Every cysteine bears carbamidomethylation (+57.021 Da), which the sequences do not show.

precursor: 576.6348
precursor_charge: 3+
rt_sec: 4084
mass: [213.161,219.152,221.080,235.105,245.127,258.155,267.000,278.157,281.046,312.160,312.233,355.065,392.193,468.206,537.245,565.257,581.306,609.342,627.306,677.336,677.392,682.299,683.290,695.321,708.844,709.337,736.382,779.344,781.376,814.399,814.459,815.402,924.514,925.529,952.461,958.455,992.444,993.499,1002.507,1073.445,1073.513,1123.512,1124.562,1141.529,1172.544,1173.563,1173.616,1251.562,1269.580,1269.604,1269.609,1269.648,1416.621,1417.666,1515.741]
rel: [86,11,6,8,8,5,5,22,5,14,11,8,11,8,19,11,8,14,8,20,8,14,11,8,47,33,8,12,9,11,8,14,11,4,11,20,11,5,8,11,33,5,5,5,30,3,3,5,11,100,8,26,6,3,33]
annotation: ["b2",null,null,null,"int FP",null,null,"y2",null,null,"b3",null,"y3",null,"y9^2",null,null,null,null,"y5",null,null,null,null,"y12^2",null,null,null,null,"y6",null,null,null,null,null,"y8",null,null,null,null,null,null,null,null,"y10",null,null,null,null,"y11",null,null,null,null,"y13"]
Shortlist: {"VLVFPVDGSHWVNMK": "99%"}
Formula: C81H122N20O20S; Monoisotopic mass: 1726.8865 Da; Share of listed intensity explained: 50%; Residues whose order the peaks leave open: V1-L2, G8-S9, W11-V12, M14-K15

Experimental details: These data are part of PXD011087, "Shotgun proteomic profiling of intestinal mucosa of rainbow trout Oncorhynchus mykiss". The biological material was derived from Oncorhynchus mykiss. Recorded for this sample: material: posterior intestinal mucosa; treatment: mock exposure (sterile tryptic soya broth); time: 3 days post exposure; extract: FASP tryptic digest. Proteins were subjected to digestion with trypsin. Instrument = TripleTOF 5600.